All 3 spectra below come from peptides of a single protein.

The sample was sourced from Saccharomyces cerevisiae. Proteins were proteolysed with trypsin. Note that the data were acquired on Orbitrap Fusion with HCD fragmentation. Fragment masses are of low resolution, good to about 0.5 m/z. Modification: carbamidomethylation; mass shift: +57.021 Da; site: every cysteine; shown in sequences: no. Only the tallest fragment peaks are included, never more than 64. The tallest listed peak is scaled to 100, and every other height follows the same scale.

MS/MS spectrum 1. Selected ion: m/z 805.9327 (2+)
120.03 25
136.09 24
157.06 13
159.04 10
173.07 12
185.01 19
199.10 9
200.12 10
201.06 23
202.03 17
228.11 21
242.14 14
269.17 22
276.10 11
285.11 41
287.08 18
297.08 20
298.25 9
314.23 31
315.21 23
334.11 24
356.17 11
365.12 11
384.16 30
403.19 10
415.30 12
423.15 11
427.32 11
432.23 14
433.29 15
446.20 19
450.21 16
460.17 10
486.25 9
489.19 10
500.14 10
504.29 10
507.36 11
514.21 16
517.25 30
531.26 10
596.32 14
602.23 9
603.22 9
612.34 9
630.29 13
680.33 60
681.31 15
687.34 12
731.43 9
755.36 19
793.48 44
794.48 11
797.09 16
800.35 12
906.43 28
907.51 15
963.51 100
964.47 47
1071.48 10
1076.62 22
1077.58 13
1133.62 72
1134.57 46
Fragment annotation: 185.01 is y1; 242.14 is y2; 446.20 is y4; 680.33 is y6; 793.48 is y7; 906.43 is y8; 963.51 is y9; 1076.62 is y10; 1133.62 is y11; 202.03 is b3; 297.08 is b4-H2O; 460.17 is b5-H2O; 630.29 is b7-H2O; 687.34 is b8-H2O; 800.35 is b9-H2O; 287.08 is a4; 450.21 is a5; 517.25 is y5 or b6-H2O; 797.09 is p-H2O^2; 120.03 is imm(F); 136.09 is imm(Y); 681.31 is y6 13C; 794.48 is y7 13C; 907.51 is y8 13C; 964.47 is y9 13C; 1077.58 is y10 13C; 1134.57 is y11 13C
Sequence: GGSLYGLGLIYAGFGR[Label:13C(6)15N(4)] (0.99)

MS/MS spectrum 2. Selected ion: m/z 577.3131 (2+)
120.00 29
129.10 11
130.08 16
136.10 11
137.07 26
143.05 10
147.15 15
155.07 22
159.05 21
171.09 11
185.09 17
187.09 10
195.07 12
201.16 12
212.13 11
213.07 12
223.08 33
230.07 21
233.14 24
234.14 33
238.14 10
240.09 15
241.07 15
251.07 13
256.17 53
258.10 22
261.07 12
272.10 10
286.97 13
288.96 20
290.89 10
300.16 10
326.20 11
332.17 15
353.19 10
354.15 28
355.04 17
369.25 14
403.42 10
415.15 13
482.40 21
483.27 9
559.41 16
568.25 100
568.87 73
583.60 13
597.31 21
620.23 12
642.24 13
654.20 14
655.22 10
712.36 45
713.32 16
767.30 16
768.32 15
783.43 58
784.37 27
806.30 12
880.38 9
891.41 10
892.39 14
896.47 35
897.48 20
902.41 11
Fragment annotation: 155.07 is y1; 256.17 is y2; 369.25 is y3; 482.40 is y4; 597.31 is y5; 712.36 is y6; 783.43 is y7; 896.47 is y8; 258.10 is b2; 137.07 is y1-H2O; 238.14 is y2-H2O; 240.09 is b2-H2O; 241.07 is b2-NH3; 353.19 is b3-H2O; 354.15 is b3-NH3; 654.20 is b6-H2O; 767.30 is b7-H2O; 880.38 is b8-H2O; 230.07 is a2; 568.25 is p-H2O^2; 483.27 is y4 13C; 713.32 is y6 13C; 784.37 is y7 13C; 897.48 is y8 13C
Sequence: QELADDLITK[Label:13C(6)15N(2)] (0.99)

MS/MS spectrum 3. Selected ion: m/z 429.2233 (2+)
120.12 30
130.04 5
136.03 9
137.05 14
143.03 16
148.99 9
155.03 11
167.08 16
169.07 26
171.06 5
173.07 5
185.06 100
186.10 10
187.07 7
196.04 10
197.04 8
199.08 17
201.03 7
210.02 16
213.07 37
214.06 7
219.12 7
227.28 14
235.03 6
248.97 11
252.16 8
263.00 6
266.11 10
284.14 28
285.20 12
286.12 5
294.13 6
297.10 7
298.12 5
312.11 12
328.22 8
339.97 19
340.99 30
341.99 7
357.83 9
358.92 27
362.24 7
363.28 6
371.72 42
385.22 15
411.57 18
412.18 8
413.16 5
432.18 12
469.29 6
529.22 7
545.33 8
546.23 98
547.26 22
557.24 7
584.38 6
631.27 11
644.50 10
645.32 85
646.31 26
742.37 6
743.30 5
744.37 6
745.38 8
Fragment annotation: 546.23 is y4; 645.32 is y5; 742.37 is y6; 371.72 is y6^2; 213.07 is b2; 312.11 is b3; 167.08 is y1-H2O; 266.11 is y2-H2O; 529.22 is y4-NH3; 294.13 is b3-H2O; 185.06 is y1 or a2; 284.14 is y2 or a3; 120.12 is imm(F); 547.26 is y4 13C; 646.31 is y5 13C
Sequence: DPVDFVR[Label:13C(6)15N(4)] (0.99)

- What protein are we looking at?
  26S proteasome regulatory subunit RPN2 (RPN2, P32565).

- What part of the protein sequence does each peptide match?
  GGSLYGLGLIYAGFGR (402-417), QELADDLITK (529-538), DPVDFVR (647-653).

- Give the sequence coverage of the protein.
  In residues: 33 of 945, or 3%.